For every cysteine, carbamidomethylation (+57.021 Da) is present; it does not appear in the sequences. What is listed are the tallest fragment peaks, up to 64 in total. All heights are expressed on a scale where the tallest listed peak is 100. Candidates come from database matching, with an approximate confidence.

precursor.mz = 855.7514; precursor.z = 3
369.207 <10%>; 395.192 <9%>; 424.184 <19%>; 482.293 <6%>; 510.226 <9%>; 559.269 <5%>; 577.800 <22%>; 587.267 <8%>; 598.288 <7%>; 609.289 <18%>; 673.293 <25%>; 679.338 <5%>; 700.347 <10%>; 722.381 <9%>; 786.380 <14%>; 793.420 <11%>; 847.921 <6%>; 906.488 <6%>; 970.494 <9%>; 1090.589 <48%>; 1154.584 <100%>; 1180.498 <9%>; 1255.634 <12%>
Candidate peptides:
1. IYM[Oxidation]YLNGPGGDLTPSLAIYDTM[Oxidation]K (90%)
Molecular formula: C115H177N25O37S2
Calculated monoisotopic mass: 2564.2179 Da
Matched intensity: 87%
Backbone bonds with an ion: 11 of 22
Precursor neutral mass: 2564.232 Da
Residues the ladder does not order: I1-M3, N6-G7, P8-L12, P14-S15, L16-A17, T21-K23
Fragment matches: y3 (395.19) | y4 (510.23) | y5 (673.29) | y6 (786.38) | y8 (970.49) | y10 (1154.58) | y10 2+ (577.80) | y11 (1255.63) | y16 2+ (847.92) | b3 (424.18) | b4 (587.27) | b5 (700.35) | y5-CH4SO (609.29) | y6-CH4SO (722.38) | y10-CH4SO (1090.59) | b11-NH3 (1180.50)

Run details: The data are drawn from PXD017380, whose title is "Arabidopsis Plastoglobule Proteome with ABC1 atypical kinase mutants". The material is from Arabidopsis thaliana. Experimental condition: strain: Col-0; time: 2.5 weeks growth; medium: soil, 16 hour photoperiod. Protein cleavage by trypsin. These spectra were measured on Q Exactive.